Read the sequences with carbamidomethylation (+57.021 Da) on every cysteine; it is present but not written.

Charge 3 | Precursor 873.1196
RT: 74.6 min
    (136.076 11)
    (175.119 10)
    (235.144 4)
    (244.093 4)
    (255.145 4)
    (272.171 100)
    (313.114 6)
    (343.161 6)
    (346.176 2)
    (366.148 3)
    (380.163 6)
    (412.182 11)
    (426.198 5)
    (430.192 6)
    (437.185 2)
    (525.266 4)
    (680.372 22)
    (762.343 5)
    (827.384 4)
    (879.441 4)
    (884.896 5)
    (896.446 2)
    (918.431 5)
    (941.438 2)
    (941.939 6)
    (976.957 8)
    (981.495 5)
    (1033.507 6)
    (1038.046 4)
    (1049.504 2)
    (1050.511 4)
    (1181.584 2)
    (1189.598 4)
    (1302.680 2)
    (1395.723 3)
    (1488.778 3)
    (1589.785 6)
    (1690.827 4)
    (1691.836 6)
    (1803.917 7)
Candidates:
  VDQSILTGESVSVIK(fo)HTDPVPDPR (highly likely)
Theoretical neutral mass: 2616.3395 Da | Precursor error: -1.0 ppm | Backbone bonds with an ion: 13 of 23 | Observed mass: 2616.337 Da
Fragment matches: {"y1": 175.119, "int DQ": 244.093, "y2-NH3": 255.145, "y2": 272.171, "b3": 343.161, "b4-H2O": 412.182, "b4": 430.192, "b5-H2O": 525.266, "y6": 680.372, "y8": 896.446, "y18++": 981.495, "y9": 1033.507, "y19++": 1038.046, "y10": 1189.598, "y11": 1302.680, "y13": 1488.778, "y16": 1803.917}

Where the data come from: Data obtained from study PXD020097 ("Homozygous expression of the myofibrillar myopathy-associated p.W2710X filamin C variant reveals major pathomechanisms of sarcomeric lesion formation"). The analysed material came from Mus musculus. Sample conditions: material: soleus muscle fiber sarcoplasm, laser-microdissected; extract: tryptic digest. Protein cleavage by trypsin. Mass spectrometer: Q Exactive.